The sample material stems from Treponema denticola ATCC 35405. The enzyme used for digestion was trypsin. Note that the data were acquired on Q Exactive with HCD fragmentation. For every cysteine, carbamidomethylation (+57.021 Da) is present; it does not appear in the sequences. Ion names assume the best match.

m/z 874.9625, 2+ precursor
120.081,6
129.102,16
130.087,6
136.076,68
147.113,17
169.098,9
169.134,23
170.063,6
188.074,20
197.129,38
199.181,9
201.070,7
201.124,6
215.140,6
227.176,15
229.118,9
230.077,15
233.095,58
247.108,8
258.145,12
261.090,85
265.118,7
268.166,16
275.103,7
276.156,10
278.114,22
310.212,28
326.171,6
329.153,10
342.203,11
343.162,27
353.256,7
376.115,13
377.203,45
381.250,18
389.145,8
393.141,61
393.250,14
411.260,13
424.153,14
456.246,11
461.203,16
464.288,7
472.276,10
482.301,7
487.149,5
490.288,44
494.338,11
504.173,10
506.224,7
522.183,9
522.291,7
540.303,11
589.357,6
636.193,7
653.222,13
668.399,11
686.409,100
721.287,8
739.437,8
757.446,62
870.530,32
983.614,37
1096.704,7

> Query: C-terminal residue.
Lysine, symbol K.

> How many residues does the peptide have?
Number of residues: 15.

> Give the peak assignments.
mz,ion
129.102,y(1)-H2O+
130.087,y(1)-NH3+
136.076,imm(Y)
147.113,y(1)+
169.098,int. AP
169.134,int. PV-CO
197.129,int. PV
199.181,int. IL-CO
201.124,int. DI-CO
215.140,int. LT
227.176,int. IL
229.118,int. DI
230.077,int. ND
233.095,a(2)+
258.145,y(2)-H2O+
261.090,b(2)+
268.166,int. APV
276.156,y(2)+
278.114,int. YN
310.212,int. PVL
342.203,int. DIL
343.162,int. NDI
377.203,y(3)+
381.250,int. IAPV
393.141,int. YND
411.260,int. PVLT
424.153,b(3)+
456.246,int. NDIL
472.276,y(4)-H2O+
490.288,y(4)+
506.224,int. YNDI
522.183,int. EYND
540.303,int. PVLTE
589.357,y(5)+
636.193,b(5)-NH3+
653.222,b(5)+
668.399,y(6)-H2O+
686.409,y(6)+
739.437,y(7)-H2O+
757.446,y(7)+
870.530,y(8)+
983.614,y(9)+
1096.704,y(10)+

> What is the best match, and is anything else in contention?
MEYNDILIAPVLTEK
Reliability: almost certain